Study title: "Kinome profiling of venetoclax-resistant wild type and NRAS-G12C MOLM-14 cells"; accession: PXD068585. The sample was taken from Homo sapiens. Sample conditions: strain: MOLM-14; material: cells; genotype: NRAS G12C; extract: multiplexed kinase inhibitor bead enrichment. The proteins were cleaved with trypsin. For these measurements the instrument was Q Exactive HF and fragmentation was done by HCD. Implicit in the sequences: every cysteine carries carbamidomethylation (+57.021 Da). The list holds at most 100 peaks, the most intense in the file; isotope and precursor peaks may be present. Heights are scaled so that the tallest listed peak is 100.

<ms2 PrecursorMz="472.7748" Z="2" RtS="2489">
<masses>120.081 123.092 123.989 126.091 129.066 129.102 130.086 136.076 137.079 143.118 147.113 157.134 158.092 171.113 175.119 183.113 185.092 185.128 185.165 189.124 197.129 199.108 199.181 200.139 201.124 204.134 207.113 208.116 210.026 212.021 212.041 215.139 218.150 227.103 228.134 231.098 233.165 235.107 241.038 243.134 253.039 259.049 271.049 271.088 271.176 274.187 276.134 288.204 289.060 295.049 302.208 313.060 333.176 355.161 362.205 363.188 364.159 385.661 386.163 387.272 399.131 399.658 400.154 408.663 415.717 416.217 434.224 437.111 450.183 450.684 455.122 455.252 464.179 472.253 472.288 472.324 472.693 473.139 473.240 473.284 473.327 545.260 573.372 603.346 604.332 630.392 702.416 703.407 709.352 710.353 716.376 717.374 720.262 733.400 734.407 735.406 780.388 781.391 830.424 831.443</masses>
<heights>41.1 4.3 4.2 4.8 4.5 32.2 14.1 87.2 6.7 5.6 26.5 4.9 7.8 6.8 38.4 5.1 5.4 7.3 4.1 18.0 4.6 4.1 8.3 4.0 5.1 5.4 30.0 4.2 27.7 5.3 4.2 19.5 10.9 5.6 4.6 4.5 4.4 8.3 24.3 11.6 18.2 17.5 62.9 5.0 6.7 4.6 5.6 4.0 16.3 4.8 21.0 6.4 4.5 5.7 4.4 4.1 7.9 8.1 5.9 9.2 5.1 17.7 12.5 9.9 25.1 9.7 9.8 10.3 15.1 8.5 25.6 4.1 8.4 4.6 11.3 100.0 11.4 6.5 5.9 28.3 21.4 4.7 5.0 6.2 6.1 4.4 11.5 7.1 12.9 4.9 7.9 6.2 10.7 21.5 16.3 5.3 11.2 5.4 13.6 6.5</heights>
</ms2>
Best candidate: LEVLQSQK
Match confidence: 90%
Not ruled out: none found
Formula: C41H73N11O14 | Theoretical neutral mass: 943.5338 Da | Precursor mass error: +1.3 ppm | Explained intensity: 10% | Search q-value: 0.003 | Measured neutral mass: 943.535 Da
Annotated peaks: 147.113 [y_1], 362.205 [y_3], 603.346 [y_5], 702.416 [y_6], 243.134 [b_2], 129.102 [y_1-H2O], 130.086 [y_1-NH3], 472.253 [y_4-H2O], 215.139 [a_2]